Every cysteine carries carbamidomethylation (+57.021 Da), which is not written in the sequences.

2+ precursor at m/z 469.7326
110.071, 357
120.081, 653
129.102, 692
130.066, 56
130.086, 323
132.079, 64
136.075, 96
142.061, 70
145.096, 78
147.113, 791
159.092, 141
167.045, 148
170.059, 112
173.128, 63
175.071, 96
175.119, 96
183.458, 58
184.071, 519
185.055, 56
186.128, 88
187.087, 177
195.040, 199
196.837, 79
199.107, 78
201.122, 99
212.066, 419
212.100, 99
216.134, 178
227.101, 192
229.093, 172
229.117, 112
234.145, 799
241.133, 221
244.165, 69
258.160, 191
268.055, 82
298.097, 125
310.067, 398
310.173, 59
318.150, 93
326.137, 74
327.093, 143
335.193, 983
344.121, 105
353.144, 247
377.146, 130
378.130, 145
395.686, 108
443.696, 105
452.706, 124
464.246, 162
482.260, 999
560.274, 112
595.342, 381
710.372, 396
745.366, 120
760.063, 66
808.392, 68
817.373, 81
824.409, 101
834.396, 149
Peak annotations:
  147.11 y1
  234.15 y2
  335.19 y3
  482.26 y4
  595.34 y5
  710.37 y6
  824.41 y7
  229.09 b2
  344.12 b3
  129.10 y1-H2O
  130.09 y1-NH3
  216.13 y2-H2O
  464.25 y4-H2O
  212.07 b2-NH3
  327.09 b3-NH3
  201.12 internal-DL-CO
  229.12 internal-DL
  120.08 imm F
Sequences that fit:
- NNDLFTSK (prob. 0.99)
Chemical formula: C40H63N11O15
Calculated mass: 937.4505 Da
Precursor mass error: +0.1 ppm
Share of listed intensity explained: 57%
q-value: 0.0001
Species: Danio rerio
Neutral mass: 937.451 Da

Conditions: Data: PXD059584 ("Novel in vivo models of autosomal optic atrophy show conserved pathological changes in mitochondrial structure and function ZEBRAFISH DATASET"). Organism(s): Danio rerio. Sample details: material: larval heads. enzyme=trypsin. MS used: Q Exactive. Fragment peaks have been charge-reduced to 1+ wherever their charge could be determined.